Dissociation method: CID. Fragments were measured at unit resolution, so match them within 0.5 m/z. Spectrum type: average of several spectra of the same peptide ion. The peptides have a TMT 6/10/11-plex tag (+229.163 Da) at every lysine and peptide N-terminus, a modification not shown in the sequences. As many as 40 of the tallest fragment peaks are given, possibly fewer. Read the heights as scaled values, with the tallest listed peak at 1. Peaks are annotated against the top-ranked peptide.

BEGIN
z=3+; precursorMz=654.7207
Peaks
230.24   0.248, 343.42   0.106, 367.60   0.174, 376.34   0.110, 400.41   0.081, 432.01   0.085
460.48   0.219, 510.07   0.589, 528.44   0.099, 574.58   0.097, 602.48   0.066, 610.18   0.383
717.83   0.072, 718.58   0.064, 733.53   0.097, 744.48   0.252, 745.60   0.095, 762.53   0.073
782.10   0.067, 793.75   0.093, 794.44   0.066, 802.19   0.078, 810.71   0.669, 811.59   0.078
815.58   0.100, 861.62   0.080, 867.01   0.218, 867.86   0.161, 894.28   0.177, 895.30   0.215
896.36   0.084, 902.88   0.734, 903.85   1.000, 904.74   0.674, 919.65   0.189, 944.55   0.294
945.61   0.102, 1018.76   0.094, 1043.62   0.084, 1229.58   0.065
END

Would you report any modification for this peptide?
Negative.

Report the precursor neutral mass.
M = (m/z − 1.00728) × 3 = 1961.140 Da.

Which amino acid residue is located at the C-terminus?
Lysine, symbol K.

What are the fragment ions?
810.71 y12(2+), 510.07 y5(2+), 610.18 y7(2+), 944.55 b8, 744.48 b6, 460.48 y4(2+), 919.65 y4, 367.60 y2(2+), 376.34 y1, 343.42 b1, 945.61 b8 13C, 815.58 b7, 528.44 b4, 574.58 y6(2+), 733.53 y2, 745.60 b6 13C, 1018.76 y5, 432.01 y3(2+), 1043.62 b9, 400.41 b2, 717.83 y9(2+), 782.10 y11(2+), 794.44 b12(2+), 1229.58 b11

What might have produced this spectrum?
IGGASEAEVGEKK (very strong, 99%)